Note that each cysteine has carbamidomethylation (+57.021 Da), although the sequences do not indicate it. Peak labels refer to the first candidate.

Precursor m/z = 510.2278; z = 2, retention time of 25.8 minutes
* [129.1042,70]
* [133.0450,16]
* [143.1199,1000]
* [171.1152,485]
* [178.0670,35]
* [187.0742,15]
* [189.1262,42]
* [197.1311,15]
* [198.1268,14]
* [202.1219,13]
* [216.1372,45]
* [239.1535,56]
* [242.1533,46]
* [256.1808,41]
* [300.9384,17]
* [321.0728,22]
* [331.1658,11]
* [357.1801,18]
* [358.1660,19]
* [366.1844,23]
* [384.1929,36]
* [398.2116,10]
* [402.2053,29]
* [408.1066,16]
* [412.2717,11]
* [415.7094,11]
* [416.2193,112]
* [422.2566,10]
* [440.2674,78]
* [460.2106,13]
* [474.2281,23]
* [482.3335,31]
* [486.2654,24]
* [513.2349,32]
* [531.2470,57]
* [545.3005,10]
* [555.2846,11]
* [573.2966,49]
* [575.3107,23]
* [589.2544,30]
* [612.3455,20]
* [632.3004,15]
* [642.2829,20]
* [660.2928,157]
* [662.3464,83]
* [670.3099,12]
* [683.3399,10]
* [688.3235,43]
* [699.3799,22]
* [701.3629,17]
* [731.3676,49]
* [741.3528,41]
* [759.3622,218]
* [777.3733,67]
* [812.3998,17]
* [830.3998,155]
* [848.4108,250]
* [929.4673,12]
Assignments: 416.2193 -> y4, 129.1042 -> y1-H2O, 699.3799 -> y7, 321.0728 -> b2, 612.3455 -> y6, 133.0450 -> a1, 408.1066 -> b3, 398.2116 -> y4-H2O
Peptide: CCSPVPGDK [good]
Modified residues: only the fixed ones
Monoisotopic mass: 1018.4212 Da
Share of listed intensity explained: 8%
Backbone bonds with an ion: 3 of 8
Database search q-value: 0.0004
Neutral mass: 1018.441 Da
Order taken from the database: P4-V5, P6-K9
Probably mixed in: AVADSKEEVA [z=2] - 171.1152 -> b2, 189.1262 -> y2, 242.1533 -> b3, 357.1801 -> b4, 575.3107 -> y5, 662.3464 -> y6, 777.3733 -> y7, 830.3998 -> b8, 848.4108 -> y8, 929.4673 -> b9

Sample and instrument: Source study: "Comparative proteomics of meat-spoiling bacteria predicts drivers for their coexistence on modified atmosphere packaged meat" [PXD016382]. The sample: material: bacterial cells; medium: meat simulation medium; time: exponential growth phase. Proteins were proteolysed with trypsin. Fragmentation was carried out by HCD, with Q Exactive HF-X as the instrument.